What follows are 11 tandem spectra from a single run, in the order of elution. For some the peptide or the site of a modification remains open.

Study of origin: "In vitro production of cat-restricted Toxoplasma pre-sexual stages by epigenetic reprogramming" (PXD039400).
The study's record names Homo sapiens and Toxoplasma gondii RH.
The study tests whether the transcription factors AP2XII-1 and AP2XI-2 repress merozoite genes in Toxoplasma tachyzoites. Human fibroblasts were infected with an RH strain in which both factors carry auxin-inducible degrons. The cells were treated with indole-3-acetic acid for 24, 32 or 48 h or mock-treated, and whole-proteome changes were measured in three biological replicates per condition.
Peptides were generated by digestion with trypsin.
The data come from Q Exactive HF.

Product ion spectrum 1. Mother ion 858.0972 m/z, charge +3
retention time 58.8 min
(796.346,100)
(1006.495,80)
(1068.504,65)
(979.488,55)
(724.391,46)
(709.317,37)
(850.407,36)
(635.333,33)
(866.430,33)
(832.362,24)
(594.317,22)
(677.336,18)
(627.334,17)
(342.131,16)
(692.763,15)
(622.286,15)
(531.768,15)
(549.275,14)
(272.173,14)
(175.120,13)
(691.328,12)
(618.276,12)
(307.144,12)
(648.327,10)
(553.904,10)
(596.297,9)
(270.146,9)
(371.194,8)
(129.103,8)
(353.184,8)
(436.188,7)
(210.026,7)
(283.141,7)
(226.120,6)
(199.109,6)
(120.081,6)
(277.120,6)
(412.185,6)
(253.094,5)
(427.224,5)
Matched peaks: y2+ at 307.144 | y3+ at 436.188 | y4+ at 549.275 | y5+ at 677.336 | y8+ at 1006.495 | b2+ at 199.109 | b3+ at 270.146 | b4+ at 371.194 | b10+ at 979.488 | y1-H2O+ at 129.103 | b4-H2O+ at 353.184 | b11-H2O++ at 531.768
Peptide matches:
1) TPATAATHEVTVSGNKSELQLEC(cam)K as its M+1 isotope | 0.85
2) TPATAATHEVTVSGN(deam)KSELQLEC(cam)K | 0.05
The 1 Da shift has two readings: isotope or deamidation.
Calculated mass: 2570.2646 Da | Neutral mass: 2571.270 Da (M+1 peak)

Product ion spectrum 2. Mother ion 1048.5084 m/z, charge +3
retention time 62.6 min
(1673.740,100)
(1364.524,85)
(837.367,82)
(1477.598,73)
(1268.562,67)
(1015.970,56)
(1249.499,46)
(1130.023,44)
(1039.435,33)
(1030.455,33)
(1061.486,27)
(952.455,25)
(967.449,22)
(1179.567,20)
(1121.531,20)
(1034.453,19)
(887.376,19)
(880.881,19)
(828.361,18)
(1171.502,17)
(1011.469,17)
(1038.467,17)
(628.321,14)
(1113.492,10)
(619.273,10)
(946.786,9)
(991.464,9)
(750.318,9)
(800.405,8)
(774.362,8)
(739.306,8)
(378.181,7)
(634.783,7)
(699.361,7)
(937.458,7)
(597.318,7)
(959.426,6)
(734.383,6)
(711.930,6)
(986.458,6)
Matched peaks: y7+ at 750.318 | y8+ at 887.376 | y9+ at 1034.453 | y10+ at 1171.502 | y11+ at 1268.562 | y11++ at 634.783 | y17++ at 967.449 | y19++ at 1061.486 | y20++ at 1130.023 | y21++ at 1179.567 | y26+++ at 952.455 | y20-NH3++ at 1121.531
Peptide matches:
1) VSTPGTLEVHTSPALQQQPHFHEEAAGHH as its M+1 isotope | 0.90
Calculated mass: 3141.5017 Da | Neutral mass: 3142.503 Da (M+1 peak)

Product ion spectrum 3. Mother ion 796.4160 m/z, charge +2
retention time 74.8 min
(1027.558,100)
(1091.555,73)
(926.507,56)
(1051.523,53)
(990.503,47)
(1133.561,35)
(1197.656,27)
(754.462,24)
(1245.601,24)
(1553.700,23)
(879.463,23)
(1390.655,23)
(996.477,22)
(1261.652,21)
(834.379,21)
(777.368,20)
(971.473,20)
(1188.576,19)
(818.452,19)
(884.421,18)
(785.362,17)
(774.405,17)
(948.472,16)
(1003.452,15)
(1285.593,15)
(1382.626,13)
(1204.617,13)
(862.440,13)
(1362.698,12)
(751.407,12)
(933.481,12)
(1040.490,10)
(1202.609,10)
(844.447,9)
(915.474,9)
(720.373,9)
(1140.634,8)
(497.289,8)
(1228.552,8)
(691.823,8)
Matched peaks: y7+ at 818.452 | y8+ at 933.481 | y9+ at 990.503 | y10+ at 1091.555 | y11+ at 1204.617 | y12+ at 1261.652 | y13+ at 1362.698 | y8-H2O+ at 915.474 | y9-CH4SO+ at 926.507 | y11-CH4SO+ at 1140.634 | y12-CH4SO+ at 1197.656
Peptide matches:
1) EVTGLTGDAQVVVM(ox)R as its M+1 isotope | 0.99
Calculated mass: 1589.8083 Da | Neutral mass: 1590.817 Da (M+1 peak)

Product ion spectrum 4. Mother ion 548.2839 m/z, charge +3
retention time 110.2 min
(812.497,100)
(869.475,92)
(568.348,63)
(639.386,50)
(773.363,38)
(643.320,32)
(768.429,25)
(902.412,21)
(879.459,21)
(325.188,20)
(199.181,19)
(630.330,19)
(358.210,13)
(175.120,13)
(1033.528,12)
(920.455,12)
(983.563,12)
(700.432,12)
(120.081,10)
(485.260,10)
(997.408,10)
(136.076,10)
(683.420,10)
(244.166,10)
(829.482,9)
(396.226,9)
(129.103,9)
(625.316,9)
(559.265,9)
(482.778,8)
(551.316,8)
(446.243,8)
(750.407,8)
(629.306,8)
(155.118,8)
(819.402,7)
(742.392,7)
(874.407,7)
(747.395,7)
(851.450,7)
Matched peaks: no ion series assigned
Peptide matches: not identified
Neutral mass: 1641.830 Da

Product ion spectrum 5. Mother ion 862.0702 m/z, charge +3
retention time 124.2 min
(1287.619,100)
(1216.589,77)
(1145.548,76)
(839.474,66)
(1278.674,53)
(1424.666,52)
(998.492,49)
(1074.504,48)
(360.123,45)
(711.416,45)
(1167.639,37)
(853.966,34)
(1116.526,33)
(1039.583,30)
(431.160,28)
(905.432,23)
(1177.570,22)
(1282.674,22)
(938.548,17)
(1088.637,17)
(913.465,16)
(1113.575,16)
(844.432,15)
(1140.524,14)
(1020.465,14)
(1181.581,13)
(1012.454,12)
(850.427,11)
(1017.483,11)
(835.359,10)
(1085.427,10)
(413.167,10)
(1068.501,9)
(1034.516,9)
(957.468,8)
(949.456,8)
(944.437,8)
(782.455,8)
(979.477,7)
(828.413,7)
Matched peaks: y8+ at 1017.483 | y9+ at 1074.504 | y10+ at 1145.548 | y11+ at 1216.589 | y12+ at 1287.619 | y13+ at 1424.666 | y19++ at 1020.465 | y20-NH3++ at 1068.501 | b4-NH3+ at 413.167 | b11-H2O+ at 1140.524
Peptide matches:
1) QTAELQDESGVHAAAGC(cam)TYTLFGR as its M+2 isotope | 0.85
Calculated mass: 2581.1867 Da | Neutral mass: 2583.189 Da (M+2 peak)

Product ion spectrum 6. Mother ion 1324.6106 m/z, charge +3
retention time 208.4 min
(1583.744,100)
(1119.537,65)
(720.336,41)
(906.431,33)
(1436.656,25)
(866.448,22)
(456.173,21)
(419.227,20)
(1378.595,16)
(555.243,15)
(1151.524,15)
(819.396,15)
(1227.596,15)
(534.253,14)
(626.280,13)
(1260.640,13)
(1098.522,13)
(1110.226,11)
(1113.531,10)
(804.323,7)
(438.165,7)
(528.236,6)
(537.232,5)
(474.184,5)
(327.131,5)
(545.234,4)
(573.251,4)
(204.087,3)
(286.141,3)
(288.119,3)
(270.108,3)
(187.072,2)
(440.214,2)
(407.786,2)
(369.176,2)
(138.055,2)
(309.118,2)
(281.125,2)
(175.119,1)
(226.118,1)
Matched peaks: y4+ at 419.227 | y5+ at 534.253 | y6+ at 720.336 | y7+ at 819.396 | y8+ at 906.431 | y11+ at 1119.537 | y31++ at 1583.744 | b2+ at 187.072 | b3+ at 288.119 | b5+ at 474.184 | b6+ at 573.251 | b8+ at 804.323 | b3-H2O+ at 270.108 | b4-H2O+ at 327.131 | b5-H2O+ at 456.173 | b6-H2O+ at 555.243 | b7-H2O+ at 626.280 | int. PQ at 226.118 | int. GEV at 286.141
Peptide matches:
1) EGTGEVAC(cam)PVNALSFHPQYGTFATGGSDGGVSVWDGQSK as its M+2 isotope | 0.90
Calculated mass: 3968.7912 Da | Neutral mass: 3970.810 Da (M+2 peak)

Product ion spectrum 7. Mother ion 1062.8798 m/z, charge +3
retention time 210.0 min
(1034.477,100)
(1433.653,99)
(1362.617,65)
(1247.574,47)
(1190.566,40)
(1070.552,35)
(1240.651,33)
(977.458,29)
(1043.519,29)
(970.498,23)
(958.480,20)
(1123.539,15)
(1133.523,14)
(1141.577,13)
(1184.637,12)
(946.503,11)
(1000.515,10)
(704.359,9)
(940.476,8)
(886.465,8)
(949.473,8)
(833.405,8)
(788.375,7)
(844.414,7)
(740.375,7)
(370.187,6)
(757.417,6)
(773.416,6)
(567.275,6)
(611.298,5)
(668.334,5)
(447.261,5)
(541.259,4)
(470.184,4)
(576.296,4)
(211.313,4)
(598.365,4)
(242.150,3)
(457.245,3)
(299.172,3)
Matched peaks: y5+ at 447.261 | y6+ at 576.296 | y8+ at 704.359 | y9+ at 833.405 | y11+ at 977.458 | y12+ at 1034.477 | y13++ at 567.275 | y14+ at 1190.566 | y15+ at 1247.574 | y16+ at 1362.617 | y17+ at 1433.653 | b13+ at 1184.637 | b7-H2O+ at 668.334 | int. LQ at 242.150 | int. QGL at 299.172
Peptide matches:
1) SQATQGLAGSGLLVLQQVAN(deam)GGVGSGEGAETAGAK as its M+2 isotope | 0.90
Calculated mass: 3183.6008 Da | Neutral mass: 3185.618 Da (M+2 peak)

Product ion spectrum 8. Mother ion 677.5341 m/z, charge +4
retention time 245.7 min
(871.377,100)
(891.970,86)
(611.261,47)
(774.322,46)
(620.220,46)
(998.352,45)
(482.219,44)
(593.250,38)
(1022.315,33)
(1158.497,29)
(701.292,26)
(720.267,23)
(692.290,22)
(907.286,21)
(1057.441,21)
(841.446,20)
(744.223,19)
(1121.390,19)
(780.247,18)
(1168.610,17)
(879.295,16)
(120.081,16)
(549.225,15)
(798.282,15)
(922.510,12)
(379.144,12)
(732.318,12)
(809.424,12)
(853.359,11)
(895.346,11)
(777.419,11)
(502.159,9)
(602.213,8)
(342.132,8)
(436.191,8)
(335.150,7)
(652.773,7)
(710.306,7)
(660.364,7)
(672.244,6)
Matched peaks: y2+ at 335.150 | y3+ at 482.219 | y4+ at 611.261 | y5+ at 774.322 | y6+ at 871.377 | y6++ at 436.191 | y8+ at 1057.441 | y9+ at 1158.497 | b3+ at 379.144 | b6+ at 744.223 | b7+ at 907.286 | b8+ at 1022.315 | b9+ at 1121.390 | y4-H2O+ at 593.250 | y6-H2O+ at 853.359 | a7+ at 879.295 | Imm-F at 120.081
Peptide matches:
1) FAC(cam)PEDYDVFPAITGEPYEFC(cam)R and an aluminium ion in place of three protons (+23.958 Da), position not fixed by the fragments | 0.90
Neutral mass: 2706.107 Da

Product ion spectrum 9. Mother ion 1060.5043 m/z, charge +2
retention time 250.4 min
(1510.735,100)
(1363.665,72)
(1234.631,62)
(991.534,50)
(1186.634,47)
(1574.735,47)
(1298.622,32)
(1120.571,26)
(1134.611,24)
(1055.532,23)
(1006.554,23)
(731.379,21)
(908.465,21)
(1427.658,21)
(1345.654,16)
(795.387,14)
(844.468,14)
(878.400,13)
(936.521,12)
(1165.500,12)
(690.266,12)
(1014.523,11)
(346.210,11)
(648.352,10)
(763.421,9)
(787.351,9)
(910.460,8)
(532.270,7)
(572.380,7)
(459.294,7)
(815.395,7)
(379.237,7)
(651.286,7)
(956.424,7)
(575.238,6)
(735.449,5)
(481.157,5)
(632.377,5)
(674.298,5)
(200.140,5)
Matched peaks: y5+ at 648.352 | y6+ at 795.387 | y7+ at 908.465 | y8+ at 1055.532 | y10+ at 1298.622 | y11+ at 1427.658 | y12+ at 1574.735 | y7-CH4SO+ at 844.468 | y8-CH4SO+ at 991.534 | y10-CH4SO+ at 1234.631 | y11-CH4SO+ at 1363.665 | y12-CH4SO+ at 1510.735
Peptide matches:
1) ASTDGLFENEFIM(ox)SC(cam)LLR as its M+1 isotope | 0.90
Calculated mass: 2117.9762 Da | Neutral mass: 2118.994 Da (M+1 peak)

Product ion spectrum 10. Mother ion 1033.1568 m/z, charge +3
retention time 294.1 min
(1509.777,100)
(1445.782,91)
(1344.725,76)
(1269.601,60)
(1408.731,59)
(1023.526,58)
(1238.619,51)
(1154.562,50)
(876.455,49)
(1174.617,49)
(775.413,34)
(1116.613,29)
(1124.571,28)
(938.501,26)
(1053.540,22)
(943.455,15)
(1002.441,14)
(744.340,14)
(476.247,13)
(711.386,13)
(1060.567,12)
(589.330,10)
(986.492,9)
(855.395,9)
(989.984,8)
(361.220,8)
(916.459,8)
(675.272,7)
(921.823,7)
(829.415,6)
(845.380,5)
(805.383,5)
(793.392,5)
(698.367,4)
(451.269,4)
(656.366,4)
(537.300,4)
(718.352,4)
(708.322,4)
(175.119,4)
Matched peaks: y1+ at 175.119 | y3+ at 361.220 | y4+ at 476.247 | y5+ at 589.330 | y6+ at 775.413 | y7+ at 876.455 | y8+ at 1023.526 | y9+ at 1154.562 | y10+ at 1269.601 | y14-NH3++ at 855.395 | y17-NH3++ at 989.984 | b8-H2O+ at 708.322 | int. PTEAM(ox)E at 675.272
Peptide matches:
1) AANAPTEAM(ox)EVVLGNNTQDMFTWIDSVR as its M+1 isotope | 0.80
Neutral mass: 3096.449 Da (M+1 peak)

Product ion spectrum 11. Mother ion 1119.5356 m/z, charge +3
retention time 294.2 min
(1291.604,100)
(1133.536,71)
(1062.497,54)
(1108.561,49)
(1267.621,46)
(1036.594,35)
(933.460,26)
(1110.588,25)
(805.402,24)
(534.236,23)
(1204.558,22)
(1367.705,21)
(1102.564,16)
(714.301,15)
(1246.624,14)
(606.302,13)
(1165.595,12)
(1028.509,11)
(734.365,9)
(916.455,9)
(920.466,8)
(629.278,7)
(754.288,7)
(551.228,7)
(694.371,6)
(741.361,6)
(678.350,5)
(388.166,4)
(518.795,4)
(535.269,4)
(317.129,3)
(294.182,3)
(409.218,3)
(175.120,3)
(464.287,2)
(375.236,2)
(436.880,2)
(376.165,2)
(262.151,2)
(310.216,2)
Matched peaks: y1+ at 175.120 | y2+ at 262.151 | y3+ at 375.236 | y4+ at 535.269 | y5+ at 606.302 | y6+ at 734.365 | y7+ at 805.402 | y8+ at 933.460 | y9+ at 1062.497 | y10+ at 1133.536 | y11+ at 1204.558 | y12+ at 1291.604 | b3+ at 317.129 | b4+ at 388.166 | b5+ at 551.228 | b6+ at 714.301 | b7-NH3+ at 754.288 | int. PPV at 294.182 | int. PVL at 310.216
Peptide matches:
1) NAMAYYGPPVLTADGEIDIASAAEQAQAC(cam)LSR as its M+3 isotope | 0.99
Calculated mass: 3352.5704 Da | Neutral mass: 3355.585 Da (M+3 peak)